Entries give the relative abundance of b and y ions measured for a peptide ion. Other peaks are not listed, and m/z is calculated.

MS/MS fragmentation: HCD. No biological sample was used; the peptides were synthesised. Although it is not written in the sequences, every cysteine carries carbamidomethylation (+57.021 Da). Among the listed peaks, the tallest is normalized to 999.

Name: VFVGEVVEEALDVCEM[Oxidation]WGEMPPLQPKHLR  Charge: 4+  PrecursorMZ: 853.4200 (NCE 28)
175.119	310	y1
247.144	483	b2
288.203	45	y2
403.234	74	b4
425.262	121	y3
532.277	126	b5
543.333	999	y9^2
608.853	199	y10^2
631.345	270	b6
650.410	306	y5
673.374	162	y11^2
701.885	501	y12^2
730.413	131	b7
794.924	307	y13^2
859.456	208	b8
868.442	220	y14^2
894.422	88	y22^3
932.964	118	y15^2
988.499	109	b9
1003.482	149	y25^3
1012.979	190	y16^2
1055.512	126	y27^3
1059.536	213	b10
1062.513	172	y17^2
1079.520	89	b28^3
1085.658	372	y9
1120.026	119	y18^2
1172.620	147	b11
1176.568	141	y19^2
1287.647	114	b12
1341.130	138	y22^2
1390.664	122	y23^2

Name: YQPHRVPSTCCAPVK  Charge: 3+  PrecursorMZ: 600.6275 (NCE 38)
147.113	500	y1
246.181	136	y2
292.129	346	b2
343.234	776	y3
414.271	148	y4
510.236	33	y9^2
526.241	27	b4
574.302	67	y5
637.821	110	y11^2
682.342	72	b5
706.350	303	y12^2
729.324	31	b12^2
734.332	75	y6
754.877	999	y13^2
835.380	85	y7
922.412	79	y8
1019.465	210	y9
1118.533	83	y10
1274.634	34	y11

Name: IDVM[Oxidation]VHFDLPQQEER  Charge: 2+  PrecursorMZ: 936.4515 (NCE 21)
304.162	251	y2
475.222	204	b4
711.349	317	b6
786.374	870	y6
822.396	999	y13^2
858.418	213	b7
899.458	475	y7
973.445	404	b8
1014.485	337	y8
1086.529	314	b9
1161.553	511	y9
1298.612	296	y10

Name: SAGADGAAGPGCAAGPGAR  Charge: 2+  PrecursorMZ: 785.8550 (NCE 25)
216.098	41	b3
246.156	54	y2
287.135	38	b4
402.162	34	b5
459.183	230	b6
521.248	110	y12^2
528.289	365	y6
530.221	312	b7
556.767	116	y13^2
599.326	117	y7
678.310	89	y16^2
742.339	33	y18^2
972.384	40	b12
1041.489	999	y12
1043.421	93	b13
1112.527	604	y13

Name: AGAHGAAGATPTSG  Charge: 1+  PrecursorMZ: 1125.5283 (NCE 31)
337.162	467	b4
361.172	400	y4
394.183	395	b5
465.220	746	b6
536.258	639	b7
593.279	383	b8
664.316	879	b9
765.364	999	b10

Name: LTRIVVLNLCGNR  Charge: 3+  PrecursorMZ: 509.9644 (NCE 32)
175.119	630	y1
215.139	183	b2
346.183	556	y3
484.324	118	b4
506.214	999	y4
583.393	601	b5
619.298	533	y5
682.461	984	b6
733.341	603	y6
795.545	348	b7
846.425	165	y7
909.588	447	b8

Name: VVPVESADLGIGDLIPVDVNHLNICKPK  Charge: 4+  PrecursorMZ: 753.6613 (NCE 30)
147.113	26	y1
199.144	108	b2
244.166	139	y2
296.197	13	b3
372.261	17	y3
395.265	11	b4
505.284	9	y8^2
511.945	159	y13^3
524.308	19	b5
532.291	20	y4
549.640	18	y14^3
611.840	22	y10^2
669.353	82	y11^2
682.377	14	b7
682.379	14	y18^3
701.386	12	y19^3
718.888	35	y12^2
759.418	74	y6
767.414	999	y13^2
777.423	17	y21^3
797.404	35	b8
823.956	162	y14^2
872.502	31	y7
880.498	58	y15^2
910.488	55	b9
938.011	39	y16^2
938.500	94	y26^3
966.522	170	y17^2
967.509	148	b10
1009.561	19	y8
1051.575	33	y19^2
1080.594	17	b11
1123.604	27	y9
1222.672	13	y10
1252.642	28	b13
1365.726	14	b14
1533.821	45	y13

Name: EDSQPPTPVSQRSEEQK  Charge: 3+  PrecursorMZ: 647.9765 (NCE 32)
147.113	8	y1
245.077	42	b2
275.171	12	y2
332.109	10	b3
404.214	3	y3
460.167	17	b4
496.244	10	y8^2
545.778	2	y9^2
594.304	98	y10^2
620.289	7	y5
644.828	28	y11^2
693.355	134	y12^2
741.881	999	y13^2
776.390	2	y6
849.426	11	y15^2
904.448	2	y7
906.940	2	y16^2
991.480	9	y8
1090.549	2	y9
1187.601	30	y10
1288.649	5	y11
1385.702	6	y12

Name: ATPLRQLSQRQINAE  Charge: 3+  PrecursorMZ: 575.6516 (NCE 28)
148.060	190	y1
173.092	185	b2
219.098	142	y2
333.140	22	y3
390.740	2	b7^2
434.256	3	b8^2
576.336	30	b10^2
640.365	24	b11^2
667.389	4	b6
671.863	20	y11^2
696.907	74	b12^2
728.405	24	y12^2
730.384	7	y6
753.929	280	b13^2
776.931	999	y13^2
789.447	159	b14^2
827.455	8	y14^2
858.443	8	y7
867.505	2	b8
945.475	11	y8

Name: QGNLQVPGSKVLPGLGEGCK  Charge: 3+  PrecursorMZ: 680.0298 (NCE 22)
147.113	6	y1
186.087	50	b2
300.130	48	b3
364.165	21	y3
409.197	277	y8^2
413.214	75	b4
465.739	44	y9^2
505.275	7	b10^2
541.273	37	b5
550.229	44	y5
554.809	74	b11^2
579.321	16	y11^2
611.351	151	b12^2
622.837	9	y12^2
640.341	123	b6
651.348	34	y13^2
659.878	8	b13^2
663.313	20	y6
699.874	999	y14^2
720.334	37	y7
744.930	14	b15^2
749.408	293	y15^2
813.438	179	y16^2
817.387	640	y8
869.980	70	y17^2
927.001	64	y18^2
930.471	74	y9
955.512	53	y19^2
1029.540	30	y10
1108.611	6	b11
1221.695	21	b12
1398.741	10	y14

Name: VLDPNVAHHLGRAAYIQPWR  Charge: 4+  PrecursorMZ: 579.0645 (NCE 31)
175.119	137	y1
213.160	214	b2
229.629	15	y3^2
328.187	66	b3
458.251	107	y3
489.937	27	y12^3
492.257	40	b9^2
535.623	22	y13^3
559.302	30	y14^3
580.820	71	y9^2
586.310	25	y4
592.325	52	y15^3
609.331	59	y10^2
630.340	79	y16^3
662.690	999	y17^3
665.873	57	y11^2
699.394	42	y5
701.033	527	y18^3
734.402	158	y12^2
738.727	117	y19^3
802.931	144	y13^2
838.450	218	y14^2
887.984	71	y15^2
945.006	37	y16^2
993.532	26	y17^2